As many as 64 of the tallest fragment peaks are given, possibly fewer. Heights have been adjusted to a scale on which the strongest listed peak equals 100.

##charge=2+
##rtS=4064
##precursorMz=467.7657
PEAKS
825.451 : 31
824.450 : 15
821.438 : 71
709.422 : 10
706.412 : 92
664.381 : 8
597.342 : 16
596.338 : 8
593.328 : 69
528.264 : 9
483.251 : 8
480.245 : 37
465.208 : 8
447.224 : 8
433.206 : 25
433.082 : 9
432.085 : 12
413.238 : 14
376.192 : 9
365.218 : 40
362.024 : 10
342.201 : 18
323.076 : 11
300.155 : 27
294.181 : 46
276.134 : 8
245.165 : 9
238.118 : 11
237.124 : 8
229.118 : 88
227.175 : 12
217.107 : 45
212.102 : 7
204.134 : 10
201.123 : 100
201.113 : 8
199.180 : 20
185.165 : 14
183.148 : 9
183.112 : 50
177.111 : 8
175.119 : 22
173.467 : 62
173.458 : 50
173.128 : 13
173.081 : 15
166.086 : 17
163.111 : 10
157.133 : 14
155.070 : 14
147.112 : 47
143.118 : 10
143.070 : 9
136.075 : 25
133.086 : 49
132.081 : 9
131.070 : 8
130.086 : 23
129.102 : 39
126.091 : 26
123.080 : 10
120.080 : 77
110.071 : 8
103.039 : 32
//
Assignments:
mz,ion
147.112,y1 +K
294.181,y2 +F
365.218,y3 +A
480.245,y4 +D
593.328,y5 +L
706.412,y6 +I
821.438,y7 +D
229.118,b2 +LD
342.201,b3 +I
129.102,y1-H2O
130.086,y1-NH3
201.123,a2
199.180,int(IL-CO)
227.175,int(IL)
300.155,int(LDA)
413.238,int(ILDA)
447.224,int(LDAF)
120.080,imm(F)
Best match: LDILDAFK
Estimated confidence: high
Formula: C44H71N9O13
Backbone bonds with an ion: 7 of 7
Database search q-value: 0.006
Order not shown by the fragments: none

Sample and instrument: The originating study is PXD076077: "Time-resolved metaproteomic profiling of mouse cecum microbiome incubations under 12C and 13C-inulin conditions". Enzyme: trypsin. Acquisition details: instrument Orbitrap Fusion, fragmentation HCD.